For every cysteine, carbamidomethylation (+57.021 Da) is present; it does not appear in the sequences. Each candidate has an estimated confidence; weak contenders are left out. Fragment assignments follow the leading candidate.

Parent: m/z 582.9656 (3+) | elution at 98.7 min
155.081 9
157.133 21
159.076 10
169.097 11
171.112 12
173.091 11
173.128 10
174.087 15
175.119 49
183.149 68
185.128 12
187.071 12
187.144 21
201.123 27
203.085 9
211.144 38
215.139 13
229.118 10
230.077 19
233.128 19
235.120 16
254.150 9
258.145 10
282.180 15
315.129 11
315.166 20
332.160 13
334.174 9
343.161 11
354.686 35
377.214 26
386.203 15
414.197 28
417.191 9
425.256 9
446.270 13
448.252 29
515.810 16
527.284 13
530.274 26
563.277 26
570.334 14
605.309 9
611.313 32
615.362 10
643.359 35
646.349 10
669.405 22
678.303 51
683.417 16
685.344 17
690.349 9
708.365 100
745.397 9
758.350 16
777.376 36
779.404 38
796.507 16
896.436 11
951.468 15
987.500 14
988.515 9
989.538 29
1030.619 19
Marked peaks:
175.119  y1+
377.214  y3+
448.252  y4+
611.313  y5+
708.365  y6+
354.686  y6++
779.404  y7+
989.538  y9+
230.077  b3+
343.161  b4+
414.197  b5+
527.284  b6+
758.350  b8+
690.349  y6-H2O+
315.166  a4+
386.203  a5+
282.180  API internal
332.160  APY internal
Candidate: N(+0.98)GGIAICAPIAPYATTR
Match confidence: 98%
Mods: deamidation on N1; Chemical formula: C76H123N21O24S; Share of listed intensity explained: 38%; Cleavages seen: 11 of 16; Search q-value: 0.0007; From protein: Adenylyl-sulfate kinase (sat, Q5LV02); Location: 465-481; Order not fixed by the main ion series: N1-G3, C7-A8, P9-I10

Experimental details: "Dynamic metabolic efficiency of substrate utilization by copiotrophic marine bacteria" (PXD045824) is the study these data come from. The study covers Alteromonas macleodii and Ruegeria pomeroyi DSS-3. The sample: strain: DSS-3; material: cells; medium: acetate. Enzyme: trypsin. MS used: Orbitrap Fusion.